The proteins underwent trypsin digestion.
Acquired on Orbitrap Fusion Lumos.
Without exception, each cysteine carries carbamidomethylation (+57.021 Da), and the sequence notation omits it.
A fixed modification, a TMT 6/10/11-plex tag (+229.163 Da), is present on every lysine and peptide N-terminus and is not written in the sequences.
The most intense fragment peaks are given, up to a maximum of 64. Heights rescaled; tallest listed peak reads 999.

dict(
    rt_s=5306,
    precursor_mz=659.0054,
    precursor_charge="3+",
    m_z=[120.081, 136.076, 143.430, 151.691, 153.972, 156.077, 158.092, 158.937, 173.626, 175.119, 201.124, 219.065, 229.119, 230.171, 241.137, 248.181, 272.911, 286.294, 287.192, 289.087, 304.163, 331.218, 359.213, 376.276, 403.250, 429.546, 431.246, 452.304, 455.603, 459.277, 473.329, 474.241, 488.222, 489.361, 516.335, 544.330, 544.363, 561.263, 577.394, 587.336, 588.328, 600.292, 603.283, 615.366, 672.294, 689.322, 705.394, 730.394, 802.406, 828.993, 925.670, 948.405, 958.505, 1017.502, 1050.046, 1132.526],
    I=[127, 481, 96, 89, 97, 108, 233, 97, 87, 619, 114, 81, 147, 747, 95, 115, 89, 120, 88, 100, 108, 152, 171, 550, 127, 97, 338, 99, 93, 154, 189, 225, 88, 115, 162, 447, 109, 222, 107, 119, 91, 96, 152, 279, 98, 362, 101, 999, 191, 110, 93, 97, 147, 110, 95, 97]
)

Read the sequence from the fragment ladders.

Neutral precursor mass: 1973.994 Da, from m/z 659.0054 at charge 3+.

The y-ion series, read from the C-terminus, with a start of 19.018 (water plus a proton):
y1 175.119: +156.101 = R
y2 304.163: +129.044 = E
y4 561.263: +257.100 = perhaps A + W, or C(+57.02) + P, or E + Q (order unknown)
y5 689.322: +128.059 = Q
y6 802.406: +113.084 = L/I
y8 1017.502: +215.096 = perhaps N + T, or Q + S (order unknown)
y9 1132.526: +115.024 = D
What remains between the final y ion and the whole peptide (MH+)? 842.48 = a gap, left open

Starting from a proton (1.007), the b series reads from the N-terminus:
b2 431.246: +430.239 = perhaps N + S, after taking off the terminal +229.16 (order unknown)
b3 544.330: +113.084 = L/I
b4 615.366: +71.036 = A
b5 730.394: +115.028 = D
b7 958.505: +228.111 = perhaps D + L/I, or E + V, or M + P (order unknown)

Between the cleavages of b 730.394 and y 1132.526, by the precursor mass: 113.09 = L/I

So far the sequence reads [gap 430.239]LADLD[gap 215.096]LQ[gap 257.100]ER, with masses in place of the unread parts. L stands for leucine or isoleucine, which have the same mass.

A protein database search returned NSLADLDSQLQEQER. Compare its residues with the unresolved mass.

The gap of 430.239 is [TMT6plex]-NS, calculated 430.238.
The gap of 215.096 is SQ, calculated 215.091.
The gap of 257.100 is EQ, calculated 257.101.
Peptide mass: 1973.986 Da (calculated).

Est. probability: 99%
Labelled peaks:
158.09: y1-NH3
175.12: y1
201.12: internal SL
229.12: internal DL
230.17: tag ion
304.16: y2
403.25: a2
431.25: b2
516.34: a3
544.33: b3
561.26: y4
615.37: b4
672.29: y5-NH3
689.32: y5
730.39: b5
802.41: y6
958.51: b7
1017.50: y8
1132.53: y9